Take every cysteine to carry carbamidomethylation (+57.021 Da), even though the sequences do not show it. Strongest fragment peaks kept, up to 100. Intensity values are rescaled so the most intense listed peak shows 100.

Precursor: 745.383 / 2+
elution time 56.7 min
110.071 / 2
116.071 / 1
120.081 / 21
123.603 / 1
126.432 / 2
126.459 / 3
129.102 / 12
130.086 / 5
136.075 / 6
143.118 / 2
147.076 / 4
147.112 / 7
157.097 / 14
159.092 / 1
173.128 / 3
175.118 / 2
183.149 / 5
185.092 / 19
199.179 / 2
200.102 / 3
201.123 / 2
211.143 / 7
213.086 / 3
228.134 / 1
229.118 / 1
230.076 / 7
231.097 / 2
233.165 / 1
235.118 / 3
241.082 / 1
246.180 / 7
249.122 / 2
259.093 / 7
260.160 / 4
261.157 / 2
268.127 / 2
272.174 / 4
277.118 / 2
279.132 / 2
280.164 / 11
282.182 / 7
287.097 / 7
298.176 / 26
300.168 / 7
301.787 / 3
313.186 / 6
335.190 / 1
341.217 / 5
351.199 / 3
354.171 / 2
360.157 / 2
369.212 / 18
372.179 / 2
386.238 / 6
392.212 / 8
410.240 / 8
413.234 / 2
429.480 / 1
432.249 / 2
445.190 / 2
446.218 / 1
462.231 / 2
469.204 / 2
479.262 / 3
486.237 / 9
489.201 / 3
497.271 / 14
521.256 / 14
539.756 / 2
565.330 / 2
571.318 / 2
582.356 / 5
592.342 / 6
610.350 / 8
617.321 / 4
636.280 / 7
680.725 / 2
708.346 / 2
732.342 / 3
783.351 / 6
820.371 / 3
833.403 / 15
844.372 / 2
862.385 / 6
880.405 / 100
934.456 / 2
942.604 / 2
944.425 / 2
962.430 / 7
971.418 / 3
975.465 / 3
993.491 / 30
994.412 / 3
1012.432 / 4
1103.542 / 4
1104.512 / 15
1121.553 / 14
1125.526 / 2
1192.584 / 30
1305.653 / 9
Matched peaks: 147.11 [y1], 335.19 [y3], 392.21 [y4], 521.26 [y5], 636.28 [y6], 783.35 [y7], 880.41 [y8], 993.49 [y9], 1121.55 [y10], 1192.58 [y11], 1305.65 [y12], 185.09 [b2], 298.18 [b3], 369.21 [b4], 497.27 [b5], 610.35 [b6], 129.10 [y1-H2O], 130.09 [y1-NH3], 862.39 [y8-H2O], 975.47 [y9-H2O], 1103.54 [y10-H2O], 1104.51 [y10-NH3], 280.16 [b3-H2O], 351.20 [b4-H2O], 479.26 [b5-H2O], 592.34 [b6-H2O], 157.10 [a2], 341.22 [a4], 582.36 [a6], 183.15 [internal-PL-CO], 200.10 [internal-AQ], 211.14 [internal-PL], 282.18 [internal-PLA], 313.19 [internal-LAQ], 360.16 [internal-PFD], 410.24 [internal-PLAQ], 489.20 [internal-PFDE], 120.08 [imm. F]
Best candidate: SPLAQLPFDEGSTK (prob. 0.99)
PTMs: none; Calculated mass: 1488.7460 Da; Explained intensity: 71%; Bonds covered: 11 of 13; Protein: Autophagy-related protein 14 (SMACR_00601, A0A8S8ZL91); Protein positions: 688-701; Species: Sordaria macrospora; Observed mass: 1488.751 Da
Probably co-isolated: DNGLPHQYSLFETDNAADVK (3+, m/z 745.35): 230.08 [b2], 246.18 [y2], 287.10 [b3], 617.32 [y6], 833.40 [y8], 1125.53 [b10]

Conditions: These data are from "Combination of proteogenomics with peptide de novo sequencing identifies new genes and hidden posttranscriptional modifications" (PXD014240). Species sampled: Sordaria macrospora. Conditions of this sample: strain: R19027 (wild type); genotype: wild type; genome: PRJNA391581; material: mycelium; time: 7 days; medium: BMM liquid medium; method: trypsin digestion, pH 8. Protease used: trypsin.